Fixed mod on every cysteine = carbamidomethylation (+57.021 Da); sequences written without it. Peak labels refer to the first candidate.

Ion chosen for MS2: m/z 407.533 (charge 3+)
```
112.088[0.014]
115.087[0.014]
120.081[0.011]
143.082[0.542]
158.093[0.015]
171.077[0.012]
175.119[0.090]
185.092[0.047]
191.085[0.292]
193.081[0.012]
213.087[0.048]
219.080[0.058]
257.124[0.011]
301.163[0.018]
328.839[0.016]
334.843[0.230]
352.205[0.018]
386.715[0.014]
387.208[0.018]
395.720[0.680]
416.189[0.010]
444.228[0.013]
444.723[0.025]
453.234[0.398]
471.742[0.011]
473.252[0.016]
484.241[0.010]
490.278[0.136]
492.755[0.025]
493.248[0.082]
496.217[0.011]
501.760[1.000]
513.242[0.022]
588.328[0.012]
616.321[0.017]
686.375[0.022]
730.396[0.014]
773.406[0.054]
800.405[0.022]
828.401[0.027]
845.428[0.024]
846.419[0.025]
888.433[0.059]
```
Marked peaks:
175.119 → y1
490.278 → y4
352.205 → y6++
395.720 → y7++
453.234 → y8++
501.760 → y9++
334.843 → y9+++
219.080 → b2
158.093 → y1-NH3
473.252 → y4-NH3
686.375 → y6-NH3
773.406 → y7-NH3
386.715 → y7-H2O++
387.208 → y7-NH3++
888.433 → y8-NH3
444.228 → y8-H2O++
444.723 → y8-NH3++
492.755 → y9-H2O++
493.248 → y9-NH3++
191.085 → a2
185.092 → int. PD-CO
213.087 → int. PD
301.163 → int. SGR
416.189 → int. DSGR
513.242 → int. PDSGR
112.088 → R-NH3 immonium
120.081 → F immonium
Suggested sequence: SMPDSGRPAFR
Certainty: 99%
Modified residues: none; Chemical formula: C51H81N17O16S; Explained intensity: 81%; Bonds covered: 6 of 10; Protein match: Cyclin-dependent kinase 16 (CDK16, Q00536); Precursor neutral mass: 1219.577 Da; Residues whose order the peaks leave open: S1-M2, G6-R7, P8-F10

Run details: Source organism: Homo sapiens. Fragmentation used: HCD.